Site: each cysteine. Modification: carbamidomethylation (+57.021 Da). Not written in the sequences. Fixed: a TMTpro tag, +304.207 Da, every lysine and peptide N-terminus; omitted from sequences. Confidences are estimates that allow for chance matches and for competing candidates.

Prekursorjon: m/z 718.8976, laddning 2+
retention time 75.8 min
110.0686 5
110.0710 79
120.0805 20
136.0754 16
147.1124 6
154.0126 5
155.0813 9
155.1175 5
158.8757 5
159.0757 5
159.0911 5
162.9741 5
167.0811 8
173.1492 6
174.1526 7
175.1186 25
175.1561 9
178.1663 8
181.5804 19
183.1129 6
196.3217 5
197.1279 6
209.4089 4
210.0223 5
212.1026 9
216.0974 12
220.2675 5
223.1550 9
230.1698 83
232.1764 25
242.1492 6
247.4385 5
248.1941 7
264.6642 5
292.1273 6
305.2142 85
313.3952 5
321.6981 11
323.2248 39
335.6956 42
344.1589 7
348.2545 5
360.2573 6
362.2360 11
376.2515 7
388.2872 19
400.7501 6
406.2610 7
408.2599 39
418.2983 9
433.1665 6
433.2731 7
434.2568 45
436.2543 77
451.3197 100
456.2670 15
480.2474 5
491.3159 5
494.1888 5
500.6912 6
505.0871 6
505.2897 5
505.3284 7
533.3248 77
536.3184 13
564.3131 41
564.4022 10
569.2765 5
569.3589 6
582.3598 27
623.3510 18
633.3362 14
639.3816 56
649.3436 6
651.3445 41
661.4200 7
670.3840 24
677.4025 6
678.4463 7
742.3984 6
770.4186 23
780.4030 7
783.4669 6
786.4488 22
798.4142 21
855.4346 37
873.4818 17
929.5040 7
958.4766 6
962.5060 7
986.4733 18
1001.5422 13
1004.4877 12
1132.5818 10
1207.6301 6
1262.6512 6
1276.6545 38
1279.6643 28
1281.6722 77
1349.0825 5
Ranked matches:
#1 MQSFGMK (0.99)
Modified residues: only the fixed ones
Calculated monoisotopic mass: 1435.7813 Da
Matched intensity: 40%
Bonds covered: 6 of 6
Annotation: y1 (451.3197), cleaved tag (305.2142), b1 (436.2543), y3 (639.3816), b2 (564.3131), b3 (651.3445), a1 (408.2599), b5 (855.4346), y2 (582.3598), a4 (770.4186), y4 (786.4488), b4 (798.4142), imm(F) (120.0805), b6 (986.4733), a3 (623.3510), y5 (873.4818), b3-H2O (633.3362), y6 (1001.5422), a2 (536.3184), b4-H2O (780.4030), a6 (958.4766), int. SFG (292.1273)

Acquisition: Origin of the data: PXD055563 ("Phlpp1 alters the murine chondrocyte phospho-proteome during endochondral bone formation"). The analysed material came from Mus musculus. Sample details: material: chondrocytes; extract: total protein (unenriched); fraction: 07. Digestion: trypsin. Data acquired on Orbitrap Fusion Lumos.